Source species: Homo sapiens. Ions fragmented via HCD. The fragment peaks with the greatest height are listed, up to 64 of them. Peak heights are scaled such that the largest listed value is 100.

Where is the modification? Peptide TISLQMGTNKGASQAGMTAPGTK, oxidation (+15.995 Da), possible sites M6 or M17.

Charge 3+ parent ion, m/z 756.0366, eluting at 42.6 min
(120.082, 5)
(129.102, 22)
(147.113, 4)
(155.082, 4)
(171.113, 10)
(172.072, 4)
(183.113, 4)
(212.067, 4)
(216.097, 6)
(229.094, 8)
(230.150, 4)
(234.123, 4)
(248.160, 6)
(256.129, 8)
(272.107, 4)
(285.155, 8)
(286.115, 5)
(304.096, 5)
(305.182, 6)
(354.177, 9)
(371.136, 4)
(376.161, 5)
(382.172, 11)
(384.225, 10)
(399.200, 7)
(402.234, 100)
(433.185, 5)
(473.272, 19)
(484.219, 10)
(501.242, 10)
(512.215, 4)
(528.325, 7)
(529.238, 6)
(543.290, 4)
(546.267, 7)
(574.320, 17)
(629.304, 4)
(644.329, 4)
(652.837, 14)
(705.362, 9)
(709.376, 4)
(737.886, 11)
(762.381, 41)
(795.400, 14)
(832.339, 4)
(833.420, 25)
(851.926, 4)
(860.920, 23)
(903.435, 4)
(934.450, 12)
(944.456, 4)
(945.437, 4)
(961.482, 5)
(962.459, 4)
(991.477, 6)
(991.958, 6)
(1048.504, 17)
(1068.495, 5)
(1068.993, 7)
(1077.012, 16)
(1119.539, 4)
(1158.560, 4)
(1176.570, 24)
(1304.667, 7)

The modification sits at M6, so the peptide is TISLQM[Oxidation]GTNKGASQAGMTAPGTK. Agreement with y8 at 762.381, y9 at 833.420 and y13 at 1176.570 is found for M6 but not for M17.

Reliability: highly likely
Assigned peaks:
129.102,y1-H2O
147.113,y1
155.082,internal-PG
216.097,internal-TN
230.150,y2-H2O
248.160,y2
256.129,internal-PGT
305.182,y3
384.225,y4-H2O
402.234,y4
473.272,y5
574.320,y6
644.329,b13-H2O++
652.837,y14++
705.362,y7
762.381,y8
833.420,y9
944.456,b9-H2O
945.437,b9-NH3
961.482,y10
962.459,b9
1048.504,y11
1119.539,y12
1158.560,y13-H2O
1176.570,y13
1304.667,y14